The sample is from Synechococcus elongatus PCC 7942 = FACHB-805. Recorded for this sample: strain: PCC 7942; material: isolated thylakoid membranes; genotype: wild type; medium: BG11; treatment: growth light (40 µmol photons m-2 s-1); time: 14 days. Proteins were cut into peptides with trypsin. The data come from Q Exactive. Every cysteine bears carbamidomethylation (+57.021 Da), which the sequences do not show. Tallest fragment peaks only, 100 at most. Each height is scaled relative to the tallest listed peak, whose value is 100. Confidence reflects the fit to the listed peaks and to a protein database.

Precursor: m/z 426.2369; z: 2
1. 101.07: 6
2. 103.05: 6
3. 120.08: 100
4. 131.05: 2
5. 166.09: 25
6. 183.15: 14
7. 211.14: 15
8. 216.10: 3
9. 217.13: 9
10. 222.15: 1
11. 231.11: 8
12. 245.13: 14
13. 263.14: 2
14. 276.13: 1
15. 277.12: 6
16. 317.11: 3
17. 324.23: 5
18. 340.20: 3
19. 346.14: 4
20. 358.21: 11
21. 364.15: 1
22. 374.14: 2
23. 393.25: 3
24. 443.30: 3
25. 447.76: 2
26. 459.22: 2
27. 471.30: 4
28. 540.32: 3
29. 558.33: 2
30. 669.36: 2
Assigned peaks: 166.09 is y1 | 245.13 is b2 | 358.21 is b3 | 471.30 is b4 | 558.33 is b5 | 276.13 is y2-H2O | 277.12 is y2-NH3 | 364.15 is y3-NH3 | 340.20 is b3-H2O | 540.32 is b5-H2O | 669.36 is b6-NH3 | 217.13 is a2 | 443.30 is a4 | 183.15 is internal-PI-CO | 211.14 is internal-PI | 216.10 is internal-SQ | 324.23 is internal-PII | 101.07 is imm. Q | 120.08 is imm. F
Candidate: FPIISQF
Probability: 98%
PTMs: none; Chemical formula: C43H62N8O10; Calculated monoisotopic mass: 850.4589 Da; Precursor error: +0.4 ppm; Matched intensity: 86%; Bond coverage: 5 of 6; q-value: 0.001; Observed mass: 850.459 Da; Peptide ends: one end was not made by the enzyme; Residues whose order the peaks leave open: F1-P2